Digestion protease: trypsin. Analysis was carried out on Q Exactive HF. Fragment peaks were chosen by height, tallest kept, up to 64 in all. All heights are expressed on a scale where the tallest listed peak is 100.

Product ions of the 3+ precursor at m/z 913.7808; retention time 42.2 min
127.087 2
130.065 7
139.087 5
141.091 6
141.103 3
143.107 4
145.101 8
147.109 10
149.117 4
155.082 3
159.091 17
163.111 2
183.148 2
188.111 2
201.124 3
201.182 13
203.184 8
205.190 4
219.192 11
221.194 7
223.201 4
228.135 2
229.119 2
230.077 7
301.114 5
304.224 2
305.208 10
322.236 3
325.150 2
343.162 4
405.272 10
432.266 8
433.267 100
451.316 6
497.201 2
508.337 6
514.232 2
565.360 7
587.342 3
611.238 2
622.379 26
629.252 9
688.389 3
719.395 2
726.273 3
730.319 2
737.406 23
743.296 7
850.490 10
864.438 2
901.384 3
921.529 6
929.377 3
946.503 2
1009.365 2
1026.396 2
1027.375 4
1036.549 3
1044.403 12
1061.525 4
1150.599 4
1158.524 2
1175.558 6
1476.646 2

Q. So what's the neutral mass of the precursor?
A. 2738.321 Da [(m/z − 1.00728) × 3].

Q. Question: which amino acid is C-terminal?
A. Lysine, symbol K.

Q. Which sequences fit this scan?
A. (+304.21)-QPGTSGNDNWDLNDALDGGGK(+304.21)
Confidence: very high
Lower-ranked matches: -

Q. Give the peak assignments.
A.
internal PG-CO 127.087
internal PG 155.082
Imm-W 159.091
internal DL-CO 201.124
internal LN 228.135
internal DL 229.119
internal ND 230.077
internal NDA 301.114
internal DLN 343.162
a1 405.272
b1 433.267
y1 451.316
y2 508.337
y3 565.360
b3 587.342
y4 622.379
b4 688.389
y5-H2O 719.395
y5 737.406
y6 850.490
y7 921.529
y8 1036.549
b8 1061.525
y9 1150.599
b9-NH3 1158.524
b9 1175.558
b11 1476.646